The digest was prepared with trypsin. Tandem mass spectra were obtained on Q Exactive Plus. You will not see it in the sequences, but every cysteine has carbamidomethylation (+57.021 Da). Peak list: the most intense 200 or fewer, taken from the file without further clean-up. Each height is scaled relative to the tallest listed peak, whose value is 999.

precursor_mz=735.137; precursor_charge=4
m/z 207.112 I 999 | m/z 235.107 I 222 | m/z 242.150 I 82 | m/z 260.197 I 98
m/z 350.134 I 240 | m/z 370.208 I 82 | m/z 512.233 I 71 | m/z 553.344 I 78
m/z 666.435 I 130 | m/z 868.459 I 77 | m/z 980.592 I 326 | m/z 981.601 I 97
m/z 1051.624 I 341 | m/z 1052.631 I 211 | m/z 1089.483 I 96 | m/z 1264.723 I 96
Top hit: SFDVNKPGEDIETLQGGVAGGSILHGVLK (confidence 0.90)
Modifications: none
Elemental formula: C129H209N35O43
Calculated mass: 2936.5244 Da
Explained intensity: 95%
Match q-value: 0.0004
Source protein: protein-synthesizing GTPase (PBANKA_1031900, A0A509AK44)
Position in protein: 255-283
Taxon: Plasmodium berghei
Precursor neutral mass: 2936.519 Da
Order not fixed by the main ion series: S1-F2, V4-D10, I11-Q15, G16-V18, G20-I23, H25-V27, L28-K29
Explained peaks: 207.112 = a_2; 235.107 = b_2; 242.150 = LQ internal; 260.197 = y_2; 350.134 = b_3; 512.233 = PGEDI internal; 553.344 = y_5; 666.435 = y_6; 980.592 = y_10; 981.601 = y_10 isotope; 1051.624 = y_11; 1052.631 = y_11 isotope; 1089.483 = b_10; 1264.723 = y_14